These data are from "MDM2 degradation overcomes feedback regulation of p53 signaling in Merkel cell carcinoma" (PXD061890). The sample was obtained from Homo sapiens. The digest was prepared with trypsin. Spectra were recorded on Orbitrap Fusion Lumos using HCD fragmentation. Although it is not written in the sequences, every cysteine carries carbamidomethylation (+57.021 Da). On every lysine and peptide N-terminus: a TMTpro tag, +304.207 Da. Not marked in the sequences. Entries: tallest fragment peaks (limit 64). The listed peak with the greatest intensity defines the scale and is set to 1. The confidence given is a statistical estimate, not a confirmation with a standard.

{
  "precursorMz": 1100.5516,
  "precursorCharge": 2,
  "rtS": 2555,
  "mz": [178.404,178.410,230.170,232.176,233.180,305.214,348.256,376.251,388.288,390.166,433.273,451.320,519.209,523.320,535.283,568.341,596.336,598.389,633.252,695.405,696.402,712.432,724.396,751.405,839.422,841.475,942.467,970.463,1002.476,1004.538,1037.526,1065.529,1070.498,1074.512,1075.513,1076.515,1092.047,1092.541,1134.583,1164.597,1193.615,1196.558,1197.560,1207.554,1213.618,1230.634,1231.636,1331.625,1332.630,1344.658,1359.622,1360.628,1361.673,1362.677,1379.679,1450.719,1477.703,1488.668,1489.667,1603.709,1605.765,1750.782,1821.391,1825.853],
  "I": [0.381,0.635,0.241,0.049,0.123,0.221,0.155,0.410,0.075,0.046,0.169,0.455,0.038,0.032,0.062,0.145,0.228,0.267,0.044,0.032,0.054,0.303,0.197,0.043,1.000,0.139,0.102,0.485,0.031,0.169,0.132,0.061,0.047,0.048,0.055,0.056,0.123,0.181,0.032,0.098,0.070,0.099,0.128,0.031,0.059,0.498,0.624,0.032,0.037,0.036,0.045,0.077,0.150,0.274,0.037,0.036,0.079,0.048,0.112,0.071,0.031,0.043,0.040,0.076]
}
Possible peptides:
* AGYQDMPEYENFK	0.99
Modified residues: only the fixed ones
Formula: C87[13C]14H148N18[15N]4O30S
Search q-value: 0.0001
Taxon: Homo sapiens
Measured neutral mass: 2199.089 Da
Order not fixed by the main ion series: P7-E8
Peak identities: 451.32 [y(1)], 598.39 [y(2)], 712.43 [y(3)], 841.48 [y(4)], 1004.54 [y(5)], 1230.63 [y(7)], 1361.67 [y(8)], 376.25 [b(1)], 433.27 [b(2)], 596.34 [b(3)], 724.40 [b(4)], 839.42 [b(5)], 970.46 [b(6)], 1196.56 [b(8)], 1359.62 [b(9)], 1488.67 [b(10)], 695.41 [y(3)-NH3], 1344.66 [y(8)-NH3], 1750.78 [y(11)-NH3], 348.26 [a(1)], 568.34 [a(3)], 696.40 [a(4)], 942.47 [a(6)], 1331.63 [a(9)], 390.17 [int(PEY)], 519.21 [int(PEYE)], 633.25 [int(PEYEN)], 305.21 [tag ion], 1197.56 [b(8) 13C], 1231.64 [y(7) 13C], 1332.63 [a(9) 13C]